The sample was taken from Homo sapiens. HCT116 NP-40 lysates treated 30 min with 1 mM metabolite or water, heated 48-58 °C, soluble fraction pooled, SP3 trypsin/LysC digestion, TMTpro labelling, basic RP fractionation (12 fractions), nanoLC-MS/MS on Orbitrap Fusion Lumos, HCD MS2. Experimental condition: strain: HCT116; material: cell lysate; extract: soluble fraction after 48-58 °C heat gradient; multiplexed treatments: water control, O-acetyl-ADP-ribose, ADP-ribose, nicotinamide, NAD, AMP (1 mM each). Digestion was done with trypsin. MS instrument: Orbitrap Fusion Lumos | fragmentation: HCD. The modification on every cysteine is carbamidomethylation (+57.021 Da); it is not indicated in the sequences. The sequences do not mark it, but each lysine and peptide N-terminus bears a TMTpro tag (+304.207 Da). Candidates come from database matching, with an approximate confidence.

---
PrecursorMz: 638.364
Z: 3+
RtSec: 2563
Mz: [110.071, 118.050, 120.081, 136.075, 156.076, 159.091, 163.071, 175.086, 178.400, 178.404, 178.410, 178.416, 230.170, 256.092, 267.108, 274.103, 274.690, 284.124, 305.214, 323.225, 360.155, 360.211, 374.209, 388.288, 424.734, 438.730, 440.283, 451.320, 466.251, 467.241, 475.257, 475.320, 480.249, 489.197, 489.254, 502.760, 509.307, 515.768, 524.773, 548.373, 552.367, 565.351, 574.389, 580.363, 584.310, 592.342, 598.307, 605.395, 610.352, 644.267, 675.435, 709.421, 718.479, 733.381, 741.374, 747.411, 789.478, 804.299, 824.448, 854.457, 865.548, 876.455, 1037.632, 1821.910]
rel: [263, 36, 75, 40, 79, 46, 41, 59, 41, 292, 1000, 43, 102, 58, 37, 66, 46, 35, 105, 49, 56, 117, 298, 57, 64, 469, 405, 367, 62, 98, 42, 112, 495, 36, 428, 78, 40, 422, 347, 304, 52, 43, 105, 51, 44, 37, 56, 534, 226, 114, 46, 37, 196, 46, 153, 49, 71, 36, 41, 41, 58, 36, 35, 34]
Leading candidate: FGTHETAFLGPK 99%
Elemental formula: C77[13C]14H139N17[15N]4O23 | Calculated mass: 1912.0704 Da | Matched intensity: 55% | Cleavages seen: 10 of 11 | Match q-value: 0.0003 | Observed mass: 1912.070 Da | Residues whose order the peaks leave open: F1-G2
Peak assignments: 110.071 = H immonium; 120.081 = F immonium; 267.108 = internal HE; 274.690 = y2²⁺; 305.214 = intact tag; 374.209 = b4²⁺; 438.730 = b5²⁺; 451.320 = y1; 480.249 = b6-H2O²⁺; 489.254 = b6²⁺; 509.307 = b2; 515.768 = b7-H2O²⁺; 524.773 = b7²⁺; 548.373 = y2; 592.342 = b3-H2O; 598.307 = b8²⁺; 605.395 = y3; 610.352 = b3; 718.479 = y4; 747.411 = b4; 865.548 = y5; 876.455 = b5; 1037.632 = y7